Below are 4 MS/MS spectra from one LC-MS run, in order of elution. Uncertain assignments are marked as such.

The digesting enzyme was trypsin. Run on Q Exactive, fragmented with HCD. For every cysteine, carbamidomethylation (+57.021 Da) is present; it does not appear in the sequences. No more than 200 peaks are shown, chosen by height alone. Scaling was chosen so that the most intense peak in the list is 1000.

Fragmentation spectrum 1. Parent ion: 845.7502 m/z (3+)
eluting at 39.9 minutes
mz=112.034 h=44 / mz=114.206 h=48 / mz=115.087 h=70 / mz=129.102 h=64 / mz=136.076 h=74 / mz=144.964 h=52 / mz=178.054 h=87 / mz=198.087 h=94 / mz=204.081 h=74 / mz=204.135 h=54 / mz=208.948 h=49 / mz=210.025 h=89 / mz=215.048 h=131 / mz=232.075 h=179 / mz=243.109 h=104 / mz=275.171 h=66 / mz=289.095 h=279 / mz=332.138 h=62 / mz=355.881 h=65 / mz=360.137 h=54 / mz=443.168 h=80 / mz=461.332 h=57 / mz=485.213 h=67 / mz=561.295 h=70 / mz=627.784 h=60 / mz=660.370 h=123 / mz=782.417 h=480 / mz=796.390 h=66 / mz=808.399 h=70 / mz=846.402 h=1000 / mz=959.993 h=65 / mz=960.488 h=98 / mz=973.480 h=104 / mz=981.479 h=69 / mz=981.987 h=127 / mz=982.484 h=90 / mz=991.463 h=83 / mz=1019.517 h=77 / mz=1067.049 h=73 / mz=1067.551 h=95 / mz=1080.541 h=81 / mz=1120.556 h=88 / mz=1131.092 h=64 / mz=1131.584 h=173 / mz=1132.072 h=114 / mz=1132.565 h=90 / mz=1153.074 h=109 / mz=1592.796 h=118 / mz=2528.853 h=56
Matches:
#1 ACGATIVN(+0.98)RTEELKESDVGTQAGK, probable
Precursor error: +0.2 ppm
Precursor neutral mass: 2534.229 Da
Peak labels: y1-H2O at 129.10 | a2 at 204.08 | y2 at 204.14 | b2 at 232.08 | y3 at 275.17 | b3 at 289.10 | a4 at 332.14 | b4 at 360.14 | b5-H2O at 443.17 | y6 at 561.30 | y7 at 660.37 | y15(2+) at 796.39 | y18(2+) at 981.48 | y18(2+) isotope at 981.99 | y18(2+) 2nd isotope at 982.48 | y10 at 991.46

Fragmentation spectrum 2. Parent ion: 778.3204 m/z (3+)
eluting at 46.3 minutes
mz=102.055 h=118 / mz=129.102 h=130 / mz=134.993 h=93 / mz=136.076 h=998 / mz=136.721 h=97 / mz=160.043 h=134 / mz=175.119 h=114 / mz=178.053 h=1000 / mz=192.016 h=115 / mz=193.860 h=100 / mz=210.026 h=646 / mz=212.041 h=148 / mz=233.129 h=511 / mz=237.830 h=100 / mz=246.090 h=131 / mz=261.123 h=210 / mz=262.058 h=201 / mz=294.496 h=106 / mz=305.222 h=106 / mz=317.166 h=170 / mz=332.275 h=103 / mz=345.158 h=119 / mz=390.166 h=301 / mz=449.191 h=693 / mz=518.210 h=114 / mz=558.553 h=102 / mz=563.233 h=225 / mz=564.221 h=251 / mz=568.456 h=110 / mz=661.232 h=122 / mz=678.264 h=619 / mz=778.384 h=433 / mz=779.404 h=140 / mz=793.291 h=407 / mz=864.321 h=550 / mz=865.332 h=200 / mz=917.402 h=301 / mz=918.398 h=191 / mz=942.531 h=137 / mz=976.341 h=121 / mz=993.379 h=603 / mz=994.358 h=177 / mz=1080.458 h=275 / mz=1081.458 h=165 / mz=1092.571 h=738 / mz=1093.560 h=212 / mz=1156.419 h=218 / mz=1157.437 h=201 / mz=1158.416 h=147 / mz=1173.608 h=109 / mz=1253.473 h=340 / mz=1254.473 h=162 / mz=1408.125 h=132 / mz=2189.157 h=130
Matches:
#1 MGGVQLESDYPYEADNN(+0.98)NCR, likely
#2 MGGVQLESDYPYEADN(+0.98)NNCR, unlikely
Positional isomers that this scan does not fully resolve.
Precursor neutral mass: 2331.939 Da
Peak labels (top candidate): imm E at 102.06 | imm Y at 136.08 | y1 at 175.12 | internal-YP-CO at 233.13 | b3 at 246.09 | internal-YP at 261.12 | a4 at 317.17 | b4 at 345.16 | internal-PYE at 390.17 | y3 at 449.19 | y4 at 564.22 | y5-NH3 at 661.23 | y5 at 678.26 | y6 at 793.29 | y7 at 864.32 | b9 at 917.40 | b9 isotope at 918.40 | y8-NH3 at 976.34 | y8 at 993.38 | b10 at 1080.46 | b10 isotope at 1081.46 | y9 at 1156.42 | y10 at 1253.47 | y10 isotope at 1254.47

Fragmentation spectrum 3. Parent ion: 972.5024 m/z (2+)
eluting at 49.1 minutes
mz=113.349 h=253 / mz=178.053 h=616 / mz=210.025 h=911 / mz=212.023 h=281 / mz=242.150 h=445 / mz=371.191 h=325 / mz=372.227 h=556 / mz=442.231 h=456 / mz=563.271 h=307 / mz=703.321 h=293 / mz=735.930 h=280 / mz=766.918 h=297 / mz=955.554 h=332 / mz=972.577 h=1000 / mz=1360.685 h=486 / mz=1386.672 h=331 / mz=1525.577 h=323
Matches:
#1 LQEAVAARDAELLATEDK at M+1, possible
Precursor neutral mass: 1942.990 Da (M+1 peak)
Peak labels: b2 at 242.15 | b3 at 371.19 | b4 at 442.23 | y5 at 563.27

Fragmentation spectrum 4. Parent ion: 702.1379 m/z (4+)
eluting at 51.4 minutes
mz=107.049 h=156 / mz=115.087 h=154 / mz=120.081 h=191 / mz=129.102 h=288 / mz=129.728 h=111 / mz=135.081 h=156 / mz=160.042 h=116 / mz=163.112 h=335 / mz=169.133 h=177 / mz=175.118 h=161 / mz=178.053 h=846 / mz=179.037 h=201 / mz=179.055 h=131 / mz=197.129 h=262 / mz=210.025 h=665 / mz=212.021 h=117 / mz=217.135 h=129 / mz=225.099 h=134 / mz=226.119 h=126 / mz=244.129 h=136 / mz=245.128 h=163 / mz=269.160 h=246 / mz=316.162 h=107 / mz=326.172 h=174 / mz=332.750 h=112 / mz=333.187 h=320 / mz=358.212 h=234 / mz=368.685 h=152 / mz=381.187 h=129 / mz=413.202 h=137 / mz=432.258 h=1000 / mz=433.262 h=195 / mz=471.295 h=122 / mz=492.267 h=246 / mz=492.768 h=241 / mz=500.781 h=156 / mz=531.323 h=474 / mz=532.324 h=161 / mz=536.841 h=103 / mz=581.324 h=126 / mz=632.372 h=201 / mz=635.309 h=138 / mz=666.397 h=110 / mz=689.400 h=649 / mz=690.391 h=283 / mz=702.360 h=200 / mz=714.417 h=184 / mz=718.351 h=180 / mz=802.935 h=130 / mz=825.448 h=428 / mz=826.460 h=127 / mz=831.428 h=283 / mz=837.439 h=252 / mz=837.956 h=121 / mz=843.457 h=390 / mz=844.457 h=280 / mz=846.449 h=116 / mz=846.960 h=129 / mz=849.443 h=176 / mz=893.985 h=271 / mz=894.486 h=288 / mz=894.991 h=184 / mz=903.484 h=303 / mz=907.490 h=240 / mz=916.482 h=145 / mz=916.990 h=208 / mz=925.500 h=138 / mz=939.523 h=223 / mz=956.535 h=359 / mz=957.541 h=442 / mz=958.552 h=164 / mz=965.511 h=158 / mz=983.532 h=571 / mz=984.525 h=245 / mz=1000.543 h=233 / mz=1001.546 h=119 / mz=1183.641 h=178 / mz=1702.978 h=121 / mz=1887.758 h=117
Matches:
#1 ELDKPFLLPVESVHSIPGRGTVVTGR at M+2, probable
Precursor neutral mass: 2804.522 Da (M+2 peak)
Peak labels: imm F at 120.08 | y1 at 175.12 | y3-NH3 at 316.16 | internal-PVE at 326.17 | y3 at 333.19 | internal-PFL at 358.21 | internal-PVES at 413.20 | y4 at 432.26 | y4 isotope at 433.26 | internal-PFLL at 471.30 | y5 at 531.32 | y5 isotope at 532.32 | y6 at 632.37 | y7 at 689.40 | b14(2+) at 802.94 | b7-H2O at 825.45 | b15-H2O(2+) at 837.44 | b7 at 843.46 | b7 isotope at 844.46 | b15(2+) at 846.45 | b16-H2O(2+) at 893.99 | b16-H2O(2+) isotope at 894.49 | b16-H2O(2+) 2nd isotope at 894.99 | b8-NH3 at 939.52 | b8 at 956.54 | b8 isotope at 957.54 | b8 2nd isotope at 958.55